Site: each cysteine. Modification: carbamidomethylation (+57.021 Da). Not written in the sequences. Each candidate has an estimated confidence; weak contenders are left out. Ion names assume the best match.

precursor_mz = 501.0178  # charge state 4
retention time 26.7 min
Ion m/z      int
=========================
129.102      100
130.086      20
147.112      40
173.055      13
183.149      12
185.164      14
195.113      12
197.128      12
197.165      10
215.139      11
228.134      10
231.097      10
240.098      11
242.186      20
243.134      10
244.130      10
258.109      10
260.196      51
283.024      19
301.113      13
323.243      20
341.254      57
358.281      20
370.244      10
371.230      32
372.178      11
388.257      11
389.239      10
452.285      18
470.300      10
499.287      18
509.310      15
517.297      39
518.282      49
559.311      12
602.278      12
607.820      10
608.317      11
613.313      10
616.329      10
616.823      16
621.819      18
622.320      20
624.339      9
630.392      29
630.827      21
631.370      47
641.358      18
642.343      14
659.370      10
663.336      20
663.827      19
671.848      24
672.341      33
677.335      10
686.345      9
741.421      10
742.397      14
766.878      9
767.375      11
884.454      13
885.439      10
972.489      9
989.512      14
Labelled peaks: y(1)-H2O at 129.102 | y(1)-NH3 at 130.086 | y(1) at 147.112 | GD internal at 173.055 | Q[+0.9840]L-CO internal at 215.139 | VQ internal at 228.134 | TE internal at 231.097 | EQ-H2O internal at 240.098 | b(2) at 242.186 | Q[+0.9840]L internal at 243.134 | DK internal at 244.130 | EQ internal at 258.109 | y(2) at 260.196 | QGD internal at 301.113 | b(3)-H2O at 323.243 | b(3) at 341.254 | y(3)-H2O at 370.244 | y(3)-NH3 at 371.230 | EQ[+0.9840]L internal at 372.178 | y(3) at 388.257 | b(4)-NH3 at 452.285 | y(4)-H2O at 499.287 | b(5)-NH3 at 509.310 | y(4) at 517.297 | y(9)^2+ at 559.311 | y(10)-H2O^2+ at 607.820 | y(10)-NH3^2+ at 608.317 | b(11)-NH3^2+ at 613.313 | y(10)^2+ at 616.823 | b(11)^2+ at 621.819 | b(11)^2+ 13C at 622.320 | b(6)-NH3 at 624.339 | y(5) at 630.392 | b(6) at 641.358 | y(11)-H2O^2+ at 671.848 | y(11)-NH3^2+ at 672.341 | b(12)-H2O^2+ at 677.335 | b(12)^2+ at 686.345 | y(6)-H2O at 741.421 | y(6)-NH3 at 742.397 | y(13)^2+ at 766.878 | y(13)^2+ 13C at 767.375 | b(8) at 884.454 | y(8)-NH3 at 972.489 | y(8) at 989.512
What it could be:
  KLVQGDQDKTEQ[+0.9840]LEQLK (confidence 95%)
PTMs: deamidation on Q12
Molecular formula: C85H145N23O32
Calculated monoisotopic mass: 2000.0426 Da
Cleavages seen: 13 of 16
Observed mass: 2000.042 Da

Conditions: The sample was prepared from Homo sapiens. Ions fragmented via HCD.